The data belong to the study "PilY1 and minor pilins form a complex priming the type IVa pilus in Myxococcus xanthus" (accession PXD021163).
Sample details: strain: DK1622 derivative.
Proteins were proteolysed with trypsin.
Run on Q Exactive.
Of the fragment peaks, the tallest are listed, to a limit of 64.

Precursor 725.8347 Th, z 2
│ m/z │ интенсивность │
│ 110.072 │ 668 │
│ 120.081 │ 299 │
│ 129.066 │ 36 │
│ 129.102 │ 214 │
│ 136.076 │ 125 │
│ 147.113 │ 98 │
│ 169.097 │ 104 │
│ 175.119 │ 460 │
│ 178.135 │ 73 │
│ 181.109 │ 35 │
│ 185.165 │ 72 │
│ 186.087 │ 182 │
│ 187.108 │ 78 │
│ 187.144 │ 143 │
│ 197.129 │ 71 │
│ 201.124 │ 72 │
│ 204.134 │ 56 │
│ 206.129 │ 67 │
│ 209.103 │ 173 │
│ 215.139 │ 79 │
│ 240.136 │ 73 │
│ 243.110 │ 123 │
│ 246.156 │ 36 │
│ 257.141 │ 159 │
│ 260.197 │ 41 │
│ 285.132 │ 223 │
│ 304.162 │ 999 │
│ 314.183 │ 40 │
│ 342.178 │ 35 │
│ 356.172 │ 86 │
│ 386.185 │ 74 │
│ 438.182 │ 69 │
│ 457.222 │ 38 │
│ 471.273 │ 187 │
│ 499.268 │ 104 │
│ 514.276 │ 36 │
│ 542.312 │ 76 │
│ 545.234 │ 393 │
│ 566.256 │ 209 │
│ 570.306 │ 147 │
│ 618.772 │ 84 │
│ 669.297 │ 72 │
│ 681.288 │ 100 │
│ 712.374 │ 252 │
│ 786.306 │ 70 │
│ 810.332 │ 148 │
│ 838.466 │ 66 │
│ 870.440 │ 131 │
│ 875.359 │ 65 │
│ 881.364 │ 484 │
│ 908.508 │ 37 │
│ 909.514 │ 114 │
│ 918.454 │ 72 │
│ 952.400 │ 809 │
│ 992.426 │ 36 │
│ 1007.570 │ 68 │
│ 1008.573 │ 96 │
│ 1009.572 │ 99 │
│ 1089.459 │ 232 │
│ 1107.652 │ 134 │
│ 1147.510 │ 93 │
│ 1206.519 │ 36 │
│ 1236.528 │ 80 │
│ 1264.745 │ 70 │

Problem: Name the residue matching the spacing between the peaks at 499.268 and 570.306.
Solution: Gap: 71.038 | Match: alanine (A) | Residue mass: 71.037

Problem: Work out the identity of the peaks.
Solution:
imm(H)	110.072
imm(F)	120.081
y1	175.119
internal-HA-CO	181.109
a2	187.144
b2-H2O	197.129
internal-HA	209.103
b2	215.139
internal-FH-CO	257.141
internal-FH	285.132
y2	304.162
internal-FHA	356.172
internal-TFH	386.185
internal-TFHA	457.222
a4	471.273
b4	499.268
a5	542.312
y9^2	545.234
y4	566.256
b5	570.306
y10^2	618.772
y11^2	669.297
y5	681.288
y6	810.332
y7	881.364
y8	952.400
y9	1089.459
b10	1147.510
y10	1236.528

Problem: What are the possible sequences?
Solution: LTFHAAEDFDER
Posterior probability: 0.99

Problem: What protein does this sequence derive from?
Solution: FHA domain-containing protein (MXAN_0883, Q1DDX9), residues 205 to 216.

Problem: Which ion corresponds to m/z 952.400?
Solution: The ion y8 gives the peak at m/z 952.400; it corresponds to the last 8 residues (AAEDFDER), charge 1+.

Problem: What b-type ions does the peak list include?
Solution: b2, b4, b5 and b10.